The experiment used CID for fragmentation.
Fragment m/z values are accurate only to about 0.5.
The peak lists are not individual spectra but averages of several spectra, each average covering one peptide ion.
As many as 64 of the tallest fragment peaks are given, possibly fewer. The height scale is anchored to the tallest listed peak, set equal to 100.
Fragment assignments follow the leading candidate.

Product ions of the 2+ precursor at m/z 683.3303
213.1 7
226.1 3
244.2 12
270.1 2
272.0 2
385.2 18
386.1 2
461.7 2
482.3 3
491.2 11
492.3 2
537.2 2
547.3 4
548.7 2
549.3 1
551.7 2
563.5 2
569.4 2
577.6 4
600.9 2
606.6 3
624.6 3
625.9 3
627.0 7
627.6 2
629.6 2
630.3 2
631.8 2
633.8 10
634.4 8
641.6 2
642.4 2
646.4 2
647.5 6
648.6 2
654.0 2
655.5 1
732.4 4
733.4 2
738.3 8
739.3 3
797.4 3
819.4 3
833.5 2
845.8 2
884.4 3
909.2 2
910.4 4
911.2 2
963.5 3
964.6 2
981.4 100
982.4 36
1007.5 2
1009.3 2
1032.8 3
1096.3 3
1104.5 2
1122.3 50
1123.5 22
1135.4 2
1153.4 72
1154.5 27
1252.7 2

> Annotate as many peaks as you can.
244.2: y(2)+ +PK
547.3: y(5)+ +STD
634.4: y(6)+ +S
797.4: y(7)+ +Y
884.4: y(8)+ +S
981.4: y(9)+ +P
491.2: y(9)++
548.7: y(10)++ +D
1153.4: y(11)+ +G
1252.7: y(12)+ +V
627.0: y(12)++
213.1: b(2)+ +IV
385.2: b(4)+ +GD
482.3: b(5)+ +P
569.4: b(6)+ +S
732.4: b(7)+ +Y
819.4: b(8)+ +S
1007.5: b(10)+ +ST
1122.3: b(11)+ +D
226.1: y(2)-H2O+
963.5: y(9)-H2O+
1135.4: y(11)-H2O+
1104.5: b(11)-H2O+
386.1: b(4)+ isotope
733.4: b(7)+ isotope
964.6: y(9)-H2O+ isotope
982.4: y(9)+ isotope
1123.5: b(11)+ isotope
1154.5: y(11)+ isotope

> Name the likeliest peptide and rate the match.
1. IVGDPSYSSTDPK	confident, 99%

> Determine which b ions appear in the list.
b2, b4, b5, b6, b7, b8, b10 and b11.

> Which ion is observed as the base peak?
What appears at m/z 981.4 is y(9)+, namely the last 9 residues (PSYSSTDPK), charge 1+.

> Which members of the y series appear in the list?
y2, y5, y6, y7, y8, y9, y10, y11 and y12.

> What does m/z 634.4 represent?
m/z 634.4: y(6)+, the last 6 residues (SSTDPK), charge 1+.